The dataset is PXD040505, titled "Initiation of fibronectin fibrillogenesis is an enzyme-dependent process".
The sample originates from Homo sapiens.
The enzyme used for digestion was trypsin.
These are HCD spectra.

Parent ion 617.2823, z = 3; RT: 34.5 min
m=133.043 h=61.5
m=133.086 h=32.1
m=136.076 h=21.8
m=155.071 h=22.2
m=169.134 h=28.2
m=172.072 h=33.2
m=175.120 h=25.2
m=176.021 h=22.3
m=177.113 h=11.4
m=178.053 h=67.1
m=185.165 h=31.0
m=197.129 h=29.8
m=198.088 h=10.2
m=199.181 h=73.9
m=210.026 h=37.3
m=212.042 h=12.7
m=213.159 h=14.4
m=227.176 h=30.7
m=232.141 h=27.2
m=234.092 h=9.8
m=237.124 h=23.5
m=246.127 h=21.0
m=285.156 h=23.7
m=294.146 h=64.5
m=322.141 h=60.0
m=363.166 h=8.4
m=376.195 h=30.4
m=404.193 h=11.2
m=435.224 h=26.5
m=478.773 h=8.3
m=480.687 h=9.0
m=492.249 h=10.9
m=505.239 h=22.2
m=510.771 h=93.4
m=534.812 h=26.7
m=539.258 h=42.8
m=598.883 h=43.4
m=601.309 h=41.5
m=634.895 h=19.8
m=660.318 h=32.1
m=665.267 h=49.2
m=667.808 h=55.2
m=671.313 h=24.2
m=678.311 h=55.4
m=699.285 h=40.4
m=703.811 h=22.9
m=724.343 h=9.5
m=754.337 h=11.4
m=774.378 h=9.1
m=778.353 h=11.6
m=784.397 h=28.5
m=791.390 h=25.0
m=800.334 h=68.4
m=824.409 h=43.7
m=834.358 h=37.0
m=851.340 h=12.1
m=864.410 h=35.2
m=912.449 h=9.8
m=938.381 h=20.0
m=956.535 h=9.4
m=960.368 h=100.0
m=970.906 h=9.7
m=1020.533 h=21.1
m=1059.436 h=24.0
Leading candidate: DN(+0.98)RGNLLQC(+57.02)IC(+57.02)TGN(+0.98)GR
Assignment confidence: low
Alternatives: DNRGN(+0.98)LLQC(+57.02)IC(+57.02)TGN(+0.98)GR (low)
The doubt is over which residue is modified.
Protein: Fibronectin (FN1, P02751)
Protein positions: 250-265
Measured neutral mass: 1848.825 Da
Peak labels (top candidate):
m=133.043 h=61.5 <imm(C(cam))>
m=133.086 h=32.1 <none>
m=136.076 h=21.8 <none>
m=155.071 h=22.2 <none>
m=169.134 h=28.2 <none>
m=172.072 h=33.2 <none>
m=175.120 h=25.2 <y1>
m=176.021 h=22.3 <none>
m=177.113 h=11.4 <none>
m=178.053 h=67.1 <none>
m=185.165 h=31.0 <none>
m=197.129 h=29.8 <none>
m=198.088 h=10.2 <none>
m=199.181 h=73.9 <none>
m=210.026 h=37.3 <none>
m=212.042 h=12.7 <none>
m=213.159 h=14.4 <none>
m=227.176 h=30.7 <none>
m=232.141 h=27.2 <y2>
m=234.092 h=9.8 <none>
m=237.124 h=23.5 <none>
m=246.127 h=21.0 <none>
m=285.156 h=23.7 <none>
m=294.146 h=64.5 <none>
m=322.141 h=60.0 <none>
m=363.166 h=8.4 <none>
m=376.195 h=30.4 <none>
m=404.193 h=11.2 <y4>
m=435.224 h=26.5 <none>
m=478.773 h=8.3 <none>
m=480.687 h=9.0 <none>
m=492.249 h=10.9 <none>
m=505.239 h=22.2 <y5>
m=510.771 h=93.4 <none>
m=534.812 h=26.7 <none>
m=539.258 h=42.8 <none>
m=598.883 h=43.4 <none>
m=601.309 h=41.5 <none>
m=634.895 h=19.8 <none>
m=660.318 h=32.1 <none>
m=665.267 h=49.2 <y6>
m=667.808 h=55.2 <none>
m=671.313 h=24.2 <b6>
m=678.311 h=55.4 <none>
m=699.285 h=40.4 <none>
m=703.811 h=22.9 <none>
m=724.343 h=9.5 <none>
m=754.337 h=11.4 <none>
m=774.378 h=9.1 <none>
m=778.353 h=11.6 <y7>
m=784.397 h=28.5 <b7>
m=791.390 h=25.0 <none>
m=800.334 h=68.4 <none>
m=824.409 h=43.7 <none>
m=834.358 h=37.0 <none>
m=851.340 h=12.1 <none>
m=864.410 h=35.2 <none>
m=912.449 h=9.8 <b8>
m=938.381 h=20.0 <y8>
m=956.535 h=9.4 <none>
m=960.368 h=100.0 <none>
m=970.906 h=9.7 <none>
m=1020.533 h=21.1 <none>
m=1059.436 h=24.0 <none>